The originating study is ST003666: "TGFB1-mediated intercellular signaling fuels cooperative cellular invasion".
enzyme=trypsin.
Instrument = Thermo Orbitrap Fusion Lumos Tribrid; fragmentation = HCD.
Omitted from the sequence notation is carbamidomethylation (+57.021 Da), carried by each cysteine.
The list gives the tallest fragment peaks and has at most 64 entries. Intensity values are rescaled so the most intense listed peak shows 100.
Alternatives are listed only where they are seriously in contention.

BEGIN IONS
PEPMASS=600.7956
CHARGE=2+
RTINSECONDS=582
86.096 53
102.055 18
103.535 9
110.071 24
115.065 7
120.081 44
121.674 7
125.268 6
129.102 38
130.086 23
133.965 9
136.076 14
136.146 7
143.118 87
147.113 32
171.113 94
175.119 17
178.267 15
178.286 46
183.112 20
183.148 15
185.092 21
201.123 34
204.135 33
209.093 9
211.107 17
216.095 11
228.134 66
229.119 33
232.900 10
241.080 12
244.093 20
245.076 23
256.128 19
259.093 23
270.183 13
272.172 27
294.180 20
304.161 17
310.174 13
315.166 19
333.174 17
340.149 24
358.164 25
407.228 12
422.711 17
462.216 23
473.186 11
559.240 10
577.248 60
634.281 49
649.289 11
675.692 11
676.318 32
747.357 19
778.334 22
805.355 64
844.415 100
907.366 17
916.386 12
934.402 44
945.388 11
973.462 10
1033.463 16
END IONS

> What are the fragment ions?
* 175.119 = y1
* 304.161 = y2
* 634.281 = y5
* 747.357 = y6
* 844.415 = y7
* 422.711 = y7²⁺
* 973.462 = y8
* 228.134 = b2
* 211.107 = b2-NH3
* 340.149 = b3-NH3
* 315.166 = int(LSN)
* 86.096 = imm. L/I
* 102.055 = imm. E

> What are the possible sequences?
LNEPLSNEER
Confidence: 0.99
Runners-up: none

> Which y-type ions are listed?
y1, y2, y5, y6, y7 and y8.